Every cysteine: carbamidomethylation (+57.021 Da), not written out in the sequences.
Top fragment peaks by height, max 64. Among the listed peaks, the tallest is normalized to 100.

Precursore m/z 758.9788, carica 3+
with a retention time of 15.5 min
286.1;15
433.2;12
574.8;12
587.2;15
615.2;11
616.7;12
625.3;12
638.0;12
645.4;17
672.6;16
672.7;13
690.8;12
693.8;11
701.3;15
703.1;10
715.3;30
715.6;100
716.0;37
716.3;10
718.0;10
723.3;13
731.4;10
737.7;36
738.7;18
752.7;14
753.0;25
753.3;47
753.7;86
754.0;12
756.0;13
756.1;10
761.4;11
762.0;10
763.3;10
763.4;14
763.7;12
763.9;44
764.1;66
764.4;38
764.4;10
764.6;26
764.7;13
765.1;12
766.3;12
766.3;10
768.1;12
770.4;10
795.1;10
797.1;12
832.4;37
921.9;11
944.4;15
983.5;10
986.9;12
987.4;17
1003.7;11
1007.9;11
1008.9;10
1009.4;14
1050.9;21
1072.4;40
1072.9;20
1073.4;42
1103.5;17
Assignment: SSEEM(ox)M(ox)RECGDVSRAQEEL
Match probability: 99%
Theoretical neutral mass: 2273.9199 Da | Mass error: -2.3 ppm | Bonds covered: 7 of 18 | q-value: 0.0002 | Precursor neutral mass: 2273.915 Da | Order not shown by the fragments: M5-C9, G10-D11, S13-E17
What each peak is:
286.1: b3-H2O
433.2: b4
615.2: b10²⁺ or y15³⁺
672.7: b11²⁺
715.6: b18³⁺
753.3: precursor-H2O³⁺
832.4: y7
921.9: y15²⁺
1007.9: b17²⁺
1050.9: y17²⁺
1072.4: b18²⁺
1103.5: y10

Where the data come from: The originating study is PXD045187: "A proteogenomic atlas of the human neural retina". The sample was obtained from Homo sapiens. Experimental condition: material: neural retina; clinical group: healthy (no visual impairment). Protein digestion was performed with chymotrypsin. Note that the instrument was timsTOF Pro 2. Fragment m/z values are accurate only to about 0.5.